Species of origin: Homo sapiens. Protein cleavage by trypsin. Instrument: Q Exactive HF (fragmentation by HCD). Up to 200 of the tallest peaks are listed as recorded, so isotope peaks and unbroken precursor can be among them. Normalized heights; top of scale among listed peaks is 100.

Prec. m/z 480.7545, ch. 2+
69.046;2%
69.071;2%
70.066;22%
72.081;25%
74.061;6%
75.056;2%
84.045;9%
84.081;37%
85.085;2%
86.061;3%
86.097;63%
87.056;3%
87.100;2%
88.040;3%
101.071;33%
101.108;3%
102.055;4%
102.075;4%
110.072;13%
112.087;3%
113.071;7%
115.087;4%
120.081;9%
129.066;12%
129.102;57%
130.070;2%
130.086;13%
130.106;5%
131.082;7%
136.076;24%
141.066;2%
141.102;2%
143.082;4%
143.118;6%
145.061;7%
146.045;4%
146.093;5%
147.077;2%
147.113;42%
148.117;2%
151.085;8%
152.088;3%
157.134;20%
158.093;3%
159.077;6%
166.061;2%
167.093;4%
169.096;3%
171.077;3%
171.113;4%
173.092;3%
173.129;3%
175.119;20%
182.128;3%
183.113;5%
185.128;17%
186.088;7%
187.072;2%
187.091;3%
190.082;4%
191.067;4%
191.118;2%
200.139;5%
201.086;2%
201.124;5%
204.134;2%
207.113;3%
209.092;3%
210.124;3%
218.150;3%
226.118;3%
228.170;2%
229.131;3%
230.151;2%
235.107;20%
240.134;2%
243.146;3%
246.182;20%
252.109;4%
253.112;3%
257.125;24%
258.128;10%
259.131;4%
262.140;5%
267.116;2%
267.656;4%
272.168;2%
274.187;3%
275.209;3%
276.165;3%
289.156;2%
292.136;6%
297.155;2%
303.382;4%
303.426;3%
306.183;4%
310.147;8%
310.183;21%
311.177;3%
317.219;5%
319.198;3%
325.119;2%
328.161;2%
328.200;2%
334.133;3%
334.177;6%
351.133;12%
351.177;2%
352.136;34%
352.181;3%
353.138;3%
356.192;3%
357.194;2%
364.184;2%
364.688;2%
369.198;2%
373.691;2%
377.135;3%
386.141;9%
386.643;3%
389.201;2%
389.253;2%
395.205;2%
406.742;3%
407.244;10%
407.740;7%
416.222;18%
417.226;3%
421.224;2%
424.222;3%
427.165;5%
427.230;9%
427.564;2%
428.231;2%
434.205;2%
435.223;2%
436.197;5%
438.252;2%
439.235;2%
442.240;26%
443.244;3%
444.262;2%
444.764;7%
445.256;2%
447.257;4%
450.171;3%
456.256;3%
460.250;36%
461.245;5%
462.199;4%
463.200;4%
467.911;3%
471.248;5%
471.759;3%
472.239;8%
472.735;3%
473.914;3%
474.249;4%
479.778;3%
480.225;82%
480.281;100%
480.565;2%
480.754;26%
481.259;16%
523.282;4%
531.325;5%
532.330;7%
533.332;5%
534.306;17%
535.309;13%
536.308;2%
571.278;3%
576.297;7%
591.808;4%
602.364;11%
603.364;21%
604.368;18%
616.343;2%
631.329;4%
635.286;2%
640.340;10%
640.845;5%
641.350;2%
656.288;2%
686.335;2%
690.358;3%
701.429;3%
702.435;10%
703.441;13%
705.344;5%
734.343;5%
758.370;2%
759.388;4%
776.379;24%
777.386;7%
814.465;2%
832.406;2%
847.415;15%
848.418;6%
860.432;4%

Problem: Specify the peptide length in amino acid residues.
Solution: A total of 9 residues.

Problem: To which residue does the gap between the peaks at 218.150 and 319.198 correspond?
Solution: The step is 101.048; threonine (T) has residue mass 101.048 and matches it.

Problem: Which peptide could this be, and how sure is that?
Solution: IAAEEQTAK (confidence 99%)

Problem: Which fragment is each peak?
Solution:
147.113 y1
218.150 y2
319.198 y3
447.257 y4
576.297 y5
705.344 y6
776.379 y7
847.415 y8
185.128 b2
129.102 y1-H2O
130.086 y1-NH3
200.139 y2-H2O
201.124 y2-NH3
758.370 y7-H2O
157.134 a2
228.170 a3
472.239 p-NH3^2
480.754 p^2
74.061 Imm-T
84.045 Imm-E-H2O
84.081 Imm-K-NH3
86.097 Imm-L/I
101.071 Imm-Q
101.108 Imm-K
102.055 Imm-E
85.085 Imm-K-NH3 M+1
87.100 Imm-L/I M+1
102.075 Imm-Q M+1
130.106 y1-H2O M+1
148.117 y1 M+1
481.259 p^2 M+1
777.386 y7 M+1
848.418 y8 M+1

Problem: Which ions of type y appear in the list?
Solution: y1, y2, y3, y4, y5, y6, y7 and y8.

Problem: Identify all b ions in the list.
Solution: b2.